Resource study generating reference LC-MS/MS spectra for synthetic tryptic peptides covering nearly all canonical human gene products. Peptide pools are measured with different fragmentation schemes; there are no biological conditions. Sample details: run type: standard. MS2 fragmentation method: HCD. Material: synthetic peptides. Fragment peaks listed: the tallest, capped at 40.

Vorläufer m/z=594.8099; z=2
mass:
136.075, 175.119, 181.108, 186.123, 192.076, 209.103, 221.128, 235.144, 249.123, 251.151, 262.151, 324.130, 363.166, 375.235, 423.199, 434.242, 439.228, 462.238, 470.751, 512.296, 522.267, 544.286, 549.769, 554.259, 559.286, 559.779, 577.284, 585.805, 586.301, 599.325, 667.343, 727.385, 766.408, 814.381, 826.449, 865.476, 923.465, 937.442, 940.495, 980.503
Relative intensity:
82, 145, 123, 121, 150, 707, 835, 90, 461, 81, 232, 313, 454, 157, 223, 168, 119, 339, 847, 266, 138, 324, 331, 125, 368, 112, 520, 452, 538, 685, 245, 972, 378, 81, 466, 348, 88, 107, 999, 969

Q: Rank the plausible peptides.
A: TFNVQSHLSR
Estimated confidence: high

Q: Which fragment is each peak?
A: [(175.119, "y1+"), (221.128, "a2+"), (249.123, "b2+"), (251.151, "int(HL)"), (262.151, "y2+"), (363.166, "b3+"), (375.235, "y3+"), (434.242, "a4+"), (462.238, "b4+"), (470.751, "y8++"), (512.296, "y4+"), (544.286, "y9++"), (585.805, "precursor-H2O++"), (586.301, "precursor-NH3++"), (599.325, "y5+"), (727.385, "y6+"), (814.381, "b7+"), (826.449, "y7+"), (923.465, "y8-NH3+"), (940.495, "y8+")]